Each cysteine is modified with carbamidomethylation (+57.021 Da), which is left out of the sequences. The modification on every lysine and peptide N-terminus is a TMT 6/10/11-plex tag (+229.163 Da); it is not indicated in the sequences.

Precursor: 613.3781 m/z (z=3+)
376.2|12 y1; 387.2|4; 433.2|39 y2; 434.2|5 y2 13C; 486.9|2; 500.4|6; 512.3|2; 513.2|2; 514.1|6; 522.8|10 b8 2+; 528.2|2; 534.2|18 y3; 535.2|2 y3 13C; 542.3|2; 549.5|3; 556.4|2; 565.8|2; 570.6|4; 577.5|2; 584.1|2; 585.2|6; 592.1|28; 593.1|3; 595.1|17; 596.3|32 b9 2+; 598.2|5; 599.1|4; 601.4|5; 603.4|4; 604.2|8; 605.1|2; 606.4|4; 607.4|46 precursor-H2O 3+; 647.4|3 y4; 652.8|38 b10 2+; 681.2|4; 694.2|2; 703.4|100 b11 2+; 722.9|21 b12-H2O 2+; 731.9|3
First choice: LVFVDAVAFLTGK
Chance of being right: 90%
Other contenders: nothing close
Modified residues: only the fixed ones | Mass error: +0.3 ppm | Intensity explained: 70% | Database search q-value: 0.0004 | Taxon: Mus musculus

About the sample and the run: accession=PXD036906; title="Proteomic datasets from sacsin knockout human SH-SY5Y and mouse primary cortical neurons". The sample originates from Mus musculus. Protease: trypsin. Acquired with CID fragmentation. MS2 resolution: low (0.5 m/z tolerance).